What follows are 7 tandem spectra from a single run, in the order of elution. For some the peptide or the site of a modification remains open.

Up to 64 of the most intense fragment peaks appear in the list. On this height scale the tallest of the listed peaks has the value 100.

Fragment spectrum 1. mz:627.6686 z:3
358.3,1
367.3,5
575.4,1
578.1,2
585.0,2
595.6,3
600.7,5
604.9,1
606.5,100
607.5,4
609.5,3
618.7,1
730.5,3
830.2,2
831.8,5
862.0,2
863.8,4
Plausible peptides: {"(+229.16)-QLESAQM(+15.99)DSNRK(+229.16)": 0.90}
Theoretical neutral mass: 1879.9828 Da; Order taken from the database: Q1-D8, S9-K12
Interpreted peaks:
367.3  y4++
609.5  b9-H2O++
730.5  a5

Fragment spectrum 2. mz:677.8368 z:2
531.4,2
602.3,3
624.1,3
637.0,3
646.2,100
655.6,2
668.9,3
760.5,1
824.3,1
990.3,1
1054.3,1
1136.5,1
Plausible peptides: {"(+229.16)-ATEATAM(+15.99)AMGR": 0.50, "(+229.16)-ATEATAMAM(+15.99)GR": 0.40}
The site of the modification is ambiguous.
Interpreted peaks under the best match:
602.3  b4
668.9  prec-H2O++

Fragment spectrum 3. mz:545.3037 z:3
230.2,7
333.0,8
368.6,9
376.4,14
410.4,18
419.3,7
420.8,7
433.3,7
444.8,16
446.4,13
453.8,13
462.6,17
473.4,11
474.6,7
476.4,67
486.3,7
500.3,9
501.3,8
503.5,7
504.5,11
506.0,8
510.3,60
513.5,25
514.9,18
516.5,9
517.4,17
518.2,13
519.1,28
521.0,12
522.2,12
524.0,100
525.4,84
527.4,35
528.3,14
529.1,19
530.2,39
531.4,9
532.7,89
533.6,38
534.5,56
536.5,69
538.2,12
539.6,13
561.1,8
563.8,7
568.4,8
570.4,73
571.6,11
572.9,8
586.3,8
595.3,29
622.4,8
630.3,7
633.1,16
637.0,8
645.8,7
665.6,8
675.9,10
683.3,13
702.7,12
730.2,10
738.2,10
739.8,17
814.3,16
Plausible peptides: {"(+229.16)-NQGATIHLPPSNR": 0.95}
Theoretical neutral mass: 1632.8899 Da; Order taken from the database: Q2-I6, P10-R13
Interpreted peaks:
473.4  y4
476.4  b7++
524.0  b8-H2O++
532.7  b8++
539.6  prec-H2O+++
570.4  y5
637.0  y12-H2O++
645.8  y12++
683.3  y6 or b5-H2O
814.3  b6

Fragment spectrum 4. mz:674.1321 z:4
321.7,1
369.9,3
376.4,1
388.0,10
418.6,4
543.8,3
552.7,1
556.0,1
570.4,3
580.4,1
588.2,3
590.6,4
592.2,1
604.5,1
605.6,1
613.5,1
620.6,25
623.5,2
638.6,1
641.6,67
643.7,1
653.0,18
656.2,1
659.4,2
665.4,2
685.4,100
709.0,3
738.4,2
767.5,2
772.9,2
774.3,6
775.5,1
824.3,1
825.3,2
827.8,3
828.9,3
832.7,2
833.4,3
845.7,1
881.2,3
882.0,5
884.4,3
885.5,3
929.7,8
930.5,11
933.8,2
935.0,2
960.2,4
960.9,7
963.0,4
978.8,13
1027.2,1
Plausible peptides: {"(+229.16)-APTAAPPPPPPSRPSVAVPPPPPNR": 0.90}
Theoretical neutral mass: 2692.5016 Da; Order taken from the database: A1-A4, P8-V18, P19-R25
Interpreted peaks:
388.0  y7++
570.4  b4
620.6  y18+++
641.6  b5
653.0  y19+++
685.4  y20+++
738.4  b6
774.3  y7
775.5  y7 13C
930.5  y18++
978.8  y19++

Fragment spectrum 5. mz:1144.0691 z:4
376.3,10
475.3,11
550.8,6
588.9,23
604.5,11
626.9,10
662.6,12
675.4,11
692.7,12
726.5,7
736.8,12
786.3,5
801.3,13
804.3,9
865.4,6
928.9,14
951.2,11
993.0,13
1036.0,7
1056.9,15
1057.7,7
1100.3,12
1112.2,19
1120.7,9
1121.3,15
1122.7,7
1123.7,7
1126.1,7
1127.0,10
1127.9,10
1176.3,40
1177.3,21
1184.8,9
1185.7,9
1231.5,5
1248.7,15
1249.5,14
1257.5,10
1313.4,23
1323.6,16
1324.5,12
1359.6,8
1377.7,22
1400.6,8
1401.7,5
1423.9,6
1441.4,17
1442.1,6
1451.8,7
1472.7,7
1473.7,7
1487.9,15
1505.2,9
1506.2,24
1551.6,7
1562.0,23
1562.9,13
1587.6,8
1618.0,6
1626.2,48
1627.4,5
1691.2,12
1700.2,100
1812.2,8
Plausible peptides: {"(+229.16)-TQHEEFVTSLAQQQQQQQQQQQQLQM(+15.99)PQM(+15.99)EAEVK(+229.16)": 0.99}
Theoretical neutral mass: 4572.2379 Da; Order taken from the database: T1-V7, T8-A11, P27-Q28
Interpreted peaks:
376.3  y1
475.3  y2
550.8  b7++
588.9  y8++
604.5  y3
662.6  y9++
675.4  y4
726.5  y10++
736.8  b11++
801.3  b12++
804.3  y5
928.9  b14++
993.0  b15++
1056.9  b16++
1112.2  b17-H2O++
1121.3  b17++
1176.3  b18-H2O++ or y8
1231.5  y18++
1313.4  b20++
1323.6  y9
1324.5  y9 13C
1359.6  y20++
1377.7  b21++
1441.4  b22++
1451.8  y10
1472.7  b11
1473.7  b11 13C
1505.2  b23++
1551.6  y23++
1562.0  b24++
1626.2  b25++
1812.2  b28++

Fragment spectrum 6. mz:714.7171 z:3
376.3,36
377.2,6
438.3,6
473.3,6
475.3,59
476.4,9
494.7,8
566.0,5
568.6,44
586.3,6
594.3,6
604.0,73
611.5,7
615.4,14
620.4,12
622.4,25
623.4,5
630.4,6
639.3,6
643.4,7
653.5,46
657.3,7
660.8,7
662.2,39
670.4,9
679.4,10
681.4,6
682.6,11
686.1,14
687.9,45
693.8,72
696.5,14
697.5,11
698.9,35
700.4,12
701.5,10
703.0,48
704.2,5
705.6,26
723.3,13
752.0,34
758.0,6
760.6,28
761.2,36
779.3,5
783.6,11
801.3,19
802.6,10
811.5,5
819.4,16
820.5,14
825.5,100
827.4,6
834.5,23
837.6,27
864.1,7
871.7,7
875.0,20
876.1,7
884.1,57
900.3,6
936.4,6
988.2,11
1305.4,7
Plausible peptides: {"(+229.16)-SQPDM(+15.99)AIM(+15.99)AVNTFVK(+229.16)": 0.99}
Theoretical neutral mass: 2141.1266 Da; Order taken from the database: S1-P3, M5-I7
Interpreted peaks:
376.3  y1
377.2  y1 13C
475.3  y2
476.4  y2 13C
494.7  b7++
568.6  b8++
604.0  b9++
622.4  y3
623.4  y3 13C
639.3  b4-H2O
653.5  b10++
657.3  b4
723.3  y4
752.0  b12-H2O++
761.2  b12++
801.3  y12++
825.5  b13-H2O++
834.5  b13++
837.6  y5
875.0  b14-H2O++
884.1  b14++
936.4  y6

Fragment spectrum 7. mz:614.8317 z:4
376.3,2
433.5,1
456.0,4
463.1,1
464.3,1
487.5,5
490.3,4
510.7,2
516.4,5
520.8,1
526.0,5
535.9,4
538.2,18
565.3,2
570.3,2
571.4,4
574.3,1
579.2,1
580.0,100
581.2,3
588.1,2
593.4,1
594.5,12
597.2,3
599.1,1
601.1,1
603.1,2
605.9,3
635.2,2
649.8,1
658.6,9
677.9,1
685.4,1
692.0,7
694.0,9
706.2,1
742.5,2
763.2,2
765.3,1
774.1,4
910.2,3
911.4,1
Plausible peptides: {"(+229.16)-LTDFGFC(+57.02)AQITPEQSK(+229.16)R": 0.99}
Theoretical neutral mass: 2455.2935 Da; Order taken from the database: L1-G5, P12-R17
Interpreted peaks:
487.5  y6++
538.2  y7++
571.4  b8++
594.5  y8++
658.6  y9++
692.0  b10++
694.0  y10++
742.5  b11++
763.2  b5
774.1  y11++

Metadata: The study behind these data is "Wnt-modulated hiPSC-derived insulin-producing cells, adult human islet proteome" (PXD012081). The sample was sourced from Homo sapiens. Sample details: run type: fraction series; material: hiPSC-derived pancreatic endocrine cells and adult pancreatic islets (mixed in TMT pool); extract: basic pH reversed-phase peptide fraction. Digestion of the proteins employed trypsin. The instrument was Orbitrap Fusion, and the fragmentation method was CID. Low-resolution MS/MS; allow 0.5 m/z on fragment masses.